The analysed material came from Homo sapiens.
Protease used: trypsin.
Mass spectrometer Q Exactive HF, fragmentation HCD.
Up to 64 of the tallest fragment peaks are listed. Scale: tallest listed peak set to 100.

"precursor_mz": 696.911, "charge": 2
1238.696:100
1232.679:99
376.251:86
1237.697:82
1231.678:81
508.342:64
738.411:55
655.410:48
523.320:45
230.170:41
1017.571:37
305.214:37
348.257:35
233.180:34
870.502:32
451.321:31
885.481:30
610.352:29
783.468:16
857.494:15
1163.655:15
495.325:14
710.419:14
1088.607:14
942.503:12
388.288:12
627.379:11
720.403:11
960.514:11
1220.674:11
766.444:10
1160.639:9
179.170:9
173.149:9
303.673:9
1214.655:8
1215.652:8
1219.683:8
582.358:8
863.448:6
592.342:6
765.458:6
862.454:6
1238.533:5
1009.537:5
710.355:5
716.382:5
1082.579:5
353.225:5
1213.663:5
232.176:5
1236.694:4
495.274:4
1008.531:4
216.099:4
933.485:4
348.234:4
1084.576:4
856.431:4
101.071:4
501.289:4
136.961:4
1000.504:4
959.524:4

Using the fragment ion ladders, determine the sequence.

The precursor sits at m/z 696.911 with charge 2+, so the neutral mass is 1391.807 Da.

Stepping through the y ions from the C-terminus, beginning from water plus a proton (19.018):
y1 451.321: +432.303 = K(+304.21)
y2 508.342: +57.021 = G
y3 655.410: +147.068 = F
y4 783.468: +128.058 = Q
y5 870.502: +87.034 = S
y6 1017.571: +147.069 = F
From the final y ion to the whole peptide (MH+): 375.24 = A with the terminal +304.21

b ladder as read from the N-terminus, with a proton (1.007) as the base:
b1 376.251: +375.244 = A with the terminal +304.21
b2 523.320: +147.069 = F
b3 610.352: +87.032 = S
b4 738.411: +128.059 = Q
b5 885.481: +147.070 = F
b6 942.503: +57.022 = G
From the final b ion to the whole peptide (MH+ minus water): 432.30 = K(+304.21)

The matched peptide is [+304.2071]-AFSQFGK[+304.2071], calculated mass 1391.806 Da.

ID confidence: almost certain, 99%
Peaks accounted for: 451.321 -> y1 +K[+304.2071] | 508.342 -> y2 +G | 655.410 -> y3 +F | 783.468 -> y4 +Q | 870.502 -> y5 +S | 1017.571 -> y6 +F | 376.251 -> b1 +[+304.2071]-A | 523.320 -> b2 +F | 610.352 -> b3 +S | 738.411 -> b4 +Q | 885.481 -> b5 +F | 942.503 -> b6 +G | 765.458 -> y4-H2O | 766.444 -> y4-NH3 | 592.342 -> b3-H2O | 720.403 -> b4-H2O | 348.257 -> a1 | 495.325 -> a2 | 582.358 -> a3 | 710.419 -> a4 | 216.099 -> int(SQ) | 101.071 -> Q immonium | 305.214 -> cleaved tag